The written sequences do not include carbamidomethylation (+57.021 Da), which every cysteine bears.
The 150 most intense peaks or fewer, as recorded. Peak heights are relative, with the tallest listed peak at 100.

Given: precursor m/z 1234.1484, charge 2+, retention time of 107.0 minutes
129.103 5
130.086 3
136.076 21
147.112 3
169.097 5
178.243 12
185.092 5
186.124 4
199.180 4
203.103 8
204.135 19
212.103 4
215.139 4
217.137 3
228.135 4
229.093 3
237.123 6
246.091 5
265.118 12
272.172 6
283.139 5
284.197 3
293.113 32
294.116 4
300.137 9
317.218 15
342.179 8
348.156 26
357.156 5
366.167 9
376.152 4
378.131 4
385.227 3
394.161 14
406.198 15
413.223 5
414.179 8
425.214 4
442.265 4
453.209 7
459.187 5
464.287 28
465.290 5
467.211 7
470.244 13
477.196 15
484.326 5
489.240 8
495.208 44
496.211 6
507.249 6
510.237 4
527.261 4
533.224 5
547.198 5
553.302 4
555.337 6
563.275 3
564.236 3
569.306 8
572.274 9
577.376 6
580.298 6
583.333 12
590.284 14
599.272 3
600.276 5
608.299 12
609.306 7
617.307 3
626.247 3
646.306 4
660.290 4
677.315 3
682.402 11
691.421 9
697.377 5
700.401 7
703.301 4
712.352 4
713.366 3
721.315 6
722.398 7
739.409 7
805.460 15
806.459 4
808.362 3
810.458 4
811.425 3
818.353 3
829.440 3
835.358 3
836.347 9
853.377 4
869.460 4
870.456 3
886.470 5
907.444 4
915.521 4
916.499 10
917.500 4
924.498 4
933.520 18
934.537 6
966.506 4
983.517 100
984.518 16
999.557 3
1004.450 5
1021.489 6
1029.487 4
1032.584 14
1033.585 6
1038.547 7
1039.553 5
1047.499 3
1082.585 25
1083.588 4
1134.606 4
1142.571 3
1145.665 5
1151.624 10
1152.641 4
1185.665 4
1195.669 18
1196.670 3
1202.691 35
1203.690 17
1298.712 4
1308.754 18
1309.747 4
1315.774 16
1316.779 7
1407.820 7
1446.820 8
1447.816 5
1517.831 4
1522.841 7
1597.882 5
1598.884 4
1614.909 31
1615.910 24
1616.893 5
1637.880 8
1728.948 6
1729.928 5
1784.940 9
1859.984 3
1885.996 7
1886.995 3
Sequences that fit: {"TTYEIMNPAMIGLVQNNIFLGK": "high"}
Modified residues: none; Theoretical neutral mass: 2466.2651 Da; Precursor error: +7.0 ppm; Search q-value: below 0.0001; Order not fixed by the main ion series: P8-A9
Assignments: 147.11 y1, 204.14 y2, 317.22 y3, 464.29 y4, 577.38 y5, 691.42 y6, 805.46 y7, 933.52 y8, 1032.58 y9, 1145.67 y10, 1202.69 y11, 1315.77 y12, 1446.82 y13, 1614.91 y15, 1728.95 y16, 1859.98 y17, 203.10 b2, 366.17 b3, 495.21 b4, 608.30 b5, 853.38 b7, 129.10 y1-H2O, 130.09 y1-NH3, 186.12 y2-H2O, 916.50 y8-NH3, 1185.67 y11-NH3, 1597.88 y15-NH3, 185.09 b2-H2O, 348.16 b3-H2O, 477.20 b4-H2O, 590.28 b5-H2O, 835.36 b7-H2O, 836.35 b7-NH3, 1004.45 b9-NH3, 467.21 a4, 580.30 a5, 169.10 int. PA, 212.10 int. NP, 228.14 int. VQ, 229.09 int. NN, 237.12 int. TY-CO, 246.09 int. MN, 265.12 int. TY, 283.14 int. NPA, 293.11 int. YE, 300.14 int. PAM, 342.18 int. VQN, 376.15 int. TYE-H2O, 394.16 int. TYE, 406.20 int. YEI, 413.22 int. PAMI, 414.18 int. MNPA, 470.24 int. PAMIG, 507.25 int. TYEI, 136.08 Imm-Y, 294.12 int. YE 13C, 465.29 y4 13C, 496.21 b4 13C, 609.31 b5 13C, 806.46 y7 13C, 917.50 y8-NH3 13C, 1033.59 y9 13C, 1203.69 y11 13C, 1316.78 y12 13C, 1447.82 y13 13C, 1598.88 y15-NH3 13C, 1615.91 y15 13C
Probable co-eluting peptide: IIGEGLTFDDVLLVPGESEVLPR, charge 2, m/z 1234.67; its peaks: 272.17 y2, 284.20 b3, 484.33 y4, 700.40 y6, 829.44 y7, 886.47 y8, 983.52 y9, 1082.59 y10, 1195.67 y11, 1308.75 y12, 1407.82 y13, 1522.84 y14, 1637.88 y15, 1784.94 y16, 1886.00 y17

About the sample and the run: Source species: Moorella thermoacetica ATCC 39073. Recorded for this sample: strain: ATCC 39073. Protease for the digest: trypsin. Instrument = Orbitrap Fusion Lumos; fragmentation = HCD.